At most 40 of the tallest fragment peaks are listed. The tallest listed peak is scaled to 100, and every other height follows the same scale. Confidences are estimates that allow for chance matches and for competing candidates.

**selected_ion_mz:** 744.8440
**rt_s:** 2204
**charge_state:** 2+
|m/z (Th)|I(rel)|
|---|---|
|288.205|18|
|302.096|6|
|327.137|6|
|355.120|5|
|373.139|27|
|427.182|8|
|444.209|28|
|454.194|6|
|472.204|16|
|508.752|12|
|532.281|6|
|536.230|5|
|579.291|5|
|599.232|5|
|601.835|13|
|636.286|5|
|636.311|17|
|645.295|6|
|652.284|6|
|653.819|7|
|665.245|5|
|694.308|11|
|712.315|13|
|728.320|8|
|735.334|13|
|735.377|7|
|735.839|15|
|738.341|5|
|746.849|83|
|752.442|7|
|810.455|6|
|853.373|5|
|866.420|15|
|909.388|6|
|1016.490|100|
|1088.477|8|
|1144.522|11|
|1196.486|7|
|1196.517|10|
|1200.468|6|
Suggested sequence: DKTDYMVGSYGPR, good, 90%
PTMs: none
Elemental formula: C64H97N17O22S
Error: +1.3 ppm
Intensity explained: 15%
Protein: Rho GDP-dissociation inhibitor 1 (ARHGDIA, P52565)
Measured neutral mass: 1487.673 Da
Specificity: one end was not made by the enzyme
Identified fragments: y5 579.291, y6 636.311, y7 735.377, parent-H2O^2 735.839, b7 853.373, y8 866.420, y10 1144.522, b11-NH3 1200.468

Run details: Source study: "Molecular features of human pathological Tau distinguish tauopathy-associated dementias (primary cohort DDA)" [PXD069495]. organism=Homo sapiens. The proteins underwent trypsin digestion. Data acquired on timsTOF Pro.